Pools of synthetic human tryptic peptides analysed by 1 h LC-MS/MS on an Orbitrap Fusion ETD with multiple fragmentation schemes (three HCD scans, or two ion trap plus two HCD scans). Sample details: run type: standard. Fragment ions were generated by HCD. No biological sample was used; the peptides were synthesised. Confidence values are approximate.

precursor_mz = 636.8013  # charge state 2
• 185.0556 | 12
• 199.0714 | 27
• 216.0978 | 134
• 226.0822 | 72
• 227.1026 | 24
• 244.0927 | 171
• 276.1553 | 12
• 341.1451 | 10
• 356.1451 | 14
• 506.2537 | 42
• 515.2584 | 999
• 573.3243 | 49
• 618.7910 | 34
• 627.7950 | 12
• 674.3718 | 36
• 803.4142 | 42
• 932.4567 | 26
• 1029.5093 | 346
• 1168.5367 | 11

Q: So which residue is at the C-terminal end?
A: Lysine, i.e. K.

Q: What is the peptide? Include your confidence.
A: NEPEETPSIEK (prob. 0.99)

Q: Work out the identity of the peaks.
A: 276.1553 y2; 573.3243 y5; 674.3718 y6; 803.4142 y7; 932.4567 y8; 1029.5093 y9; 515.2584 y9++; 244.0927 b2; 341.1451 b3; 506.2537 y9-H2O++; 226.0822 b2-H2O; 216.0978 a2; 627.7950 p-H2O++; 227.1026 EP internal; 356.1451 EPE internal

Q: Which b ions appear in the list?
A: b2 and b3.

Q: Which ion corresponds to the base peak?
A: At m/z 515.2584: y9++, corresponding to the last 9 residues (PEETPSIEK), charge 2+.

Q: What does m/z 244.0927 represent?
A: What appears at m/z 244.0927 is b2, namely the first 2 residues (NE), charge 1+.

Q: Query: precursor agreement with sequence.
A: Expected m/z 636.8013; deviation -0.1 ppm.